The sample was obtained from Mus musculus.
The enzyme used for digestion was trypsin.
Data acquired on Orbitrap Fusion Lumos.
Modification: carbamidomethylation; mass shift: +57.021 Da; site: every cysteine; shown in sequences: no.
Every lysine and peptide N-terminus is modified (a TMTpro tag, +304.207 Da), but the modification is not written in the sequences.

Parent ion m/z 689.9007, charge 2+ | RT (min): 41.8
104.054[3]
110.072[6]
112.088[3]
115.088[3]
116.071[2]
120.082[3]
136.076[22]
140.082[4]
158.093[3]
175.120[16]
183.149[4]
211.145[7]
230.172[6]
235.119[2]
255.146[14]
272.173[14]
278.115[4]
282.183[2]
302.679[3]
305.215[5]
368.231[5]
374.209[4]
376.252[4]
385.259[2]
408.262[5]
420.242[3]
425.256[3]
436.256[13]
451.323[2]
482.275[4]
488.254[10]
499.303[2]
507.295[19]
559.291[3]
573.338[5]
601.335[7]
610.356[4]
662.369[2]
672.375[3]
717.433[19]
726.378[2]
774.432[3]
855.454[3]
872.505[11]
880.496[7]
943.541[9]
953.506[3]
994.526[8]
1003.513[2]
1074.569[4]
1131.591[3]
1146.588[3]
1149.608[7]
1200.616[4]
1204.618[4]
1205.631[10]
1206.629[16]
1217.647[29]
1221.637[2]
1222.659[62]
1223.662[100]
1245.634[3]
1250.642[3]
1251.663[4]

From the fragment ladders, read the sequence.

With a charge of 2+, the precursor at m/z 689.9007 amounts to 1377.787 Da as a neutral molecule.

The y ions, taken from the C-terminus, build up from water plus a proton (19.018):
y1 175.120: +156.102 = R
y2 272.173: +97.053 = P
y3 385.259: +113.086 = L/I
y4 499.303: +114.044 = N
y5 662.369: +163.066 = Y
y7 872.505: +210.136 = possibly L/I + P
y8 943.541: +71.036 = A
What is left from the last y ion to MH+: 435.25 = M with the terminal +304.21

Stepping through the b ions from the N-terminus, beginning from a proton (1.007):
b1 436.256: +435.249 = M with the terminal +304.21
b2 507.295: +71.039 = A
b4 717.433: +210.138 = possibly L/I + P
b5 880.496: +163.063 = Y

What the steps support is MA<gap 210.138>YNLPR; they leave the rest open. Read L as L or I.

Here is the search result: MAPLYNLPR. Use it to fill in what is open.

PL weighs 210.137, for the gap of 210.138.
Total: 1377.776 Da calculated, 1377.787 Da from the precursor.

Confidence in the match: 0.99
Peak identities: 136.076 [imm(Y)]; 717.433 [b(4)]; 507.295 [b(2)]; 175.120 [y(1)]; 255.146 [y(2)-NH3]; 272.173 [y(2)]; 436.256 [b(1)]; 872.505 [y(7)]; 488.254 [internal PLYN]; 943.541 [y(8)]; 880.496 [b(5)]; 601.335 [internal PLYNL]; 368.231 [y(3)-NH3]; 408.262 [a(1)]; 305.215 [tag ion]; 482.275 [y(4)-NH3]; 374.209 [internal PLY]; 112.088 [imm(R-NH3)]; 158.093 [y(1)-NH3]; 104.054 [imm(M)]; 385.259 [y(3)]; 499.303 [y(4)]; 282.183 [internal APL]; 662.369 [y(5)]